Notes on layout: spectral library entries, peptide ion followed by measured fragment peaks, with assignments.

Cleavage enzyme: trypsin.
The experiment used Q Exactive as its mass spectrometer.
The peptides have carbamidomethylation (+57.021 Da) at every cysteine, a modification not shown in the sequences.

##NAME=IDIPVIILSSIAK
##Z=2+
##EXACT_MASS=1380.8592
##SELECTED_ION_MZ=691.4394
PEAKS
mz:101.072 ab:6
mz:102.056 ab:24
mz:102.487 ab:5
mz:107.002 ab:5
mz:110.072 ab:6
mz:120.082 ab:54
mz:129.102 ab:58 y1-H2O
mz:130.087 ab:8 y1-NH3
mz:136.076 ab:53
mz:147.113 ab:26 y1
mz:157.134 ab:18
mz:159.077 ab:8
mz:159.091 ab:10
mz:169.134 ab:100
mz:171.148 ab:6
mz:183.113 ab:11
mz:183.298 ab:5
mz:185.129 ab:8
mz:187.072 ab:7
mz:197.129 ab:82
mz:199.181 ab:7
mz:201.124 ab:45 a2
mz:215.139 ab:6
mz:218.150 ab:22 y2
mz:223.109 ab:10
mz:226.119 ab:12
mz:227.176 ab:15
mz:229.119 ab:77 b2
mz:270.145 ab:12
mz:272.160 ab:6 internal-SIA
mz:310.212 ab:61 internal-IPV
mz:383.230 ab:20
mz:418.268 ab:16 y4
mz:423.298 ab:37 internal-IPVI
mz:444.039 ab:11
mz:444.098 ab:10
mz:496.310 ab:12
mz:505.296 ab:22 y5
mz:536.383 ab:19 internal-PVIIL
mz:618.383 ab:23 y6
mz:731.466 ab:16 y7
mz:844.550 ab:91 y8
mz:888.349 ab:9
mz:1040.677 ab:79 y10
//
Chance of being right: 0.99